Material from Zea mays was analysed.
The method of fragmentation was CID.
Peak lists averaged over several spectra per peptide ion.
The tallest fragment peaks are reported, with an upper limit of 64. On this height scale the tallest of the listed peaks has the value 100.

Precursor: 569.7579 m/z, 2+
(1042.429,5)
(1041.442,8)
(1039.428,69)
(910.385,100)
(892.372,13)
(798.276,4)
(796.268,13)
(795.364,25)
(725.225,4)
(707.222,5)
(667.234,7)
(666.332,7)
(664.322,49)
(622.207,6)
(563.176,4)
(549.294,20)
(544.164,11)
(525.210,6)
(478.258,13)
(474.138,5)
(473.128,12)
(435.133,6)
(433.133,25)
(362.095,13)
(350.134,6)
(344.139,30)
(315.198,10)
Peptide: VEDMDAYAPK (high)
Modified residues: none; Elemental formula: C49H75N11O18S; Share of listed intensity explained: 78%; Backbone bonds with an ion: 7 of 9; Order taken from the database: A8-K10
Annotation: 315.20 (y3); 478.26 (y4); 549.29 (y5); 664.32 (y6); 795.36 (y7); 910.39 (y8); 1039.43 (y9); 344.14 (b3); 892.37 (y8-H2O); 350.13 (int. DAY); 362.10 (int. DMD); 433.13 (int. DMDA)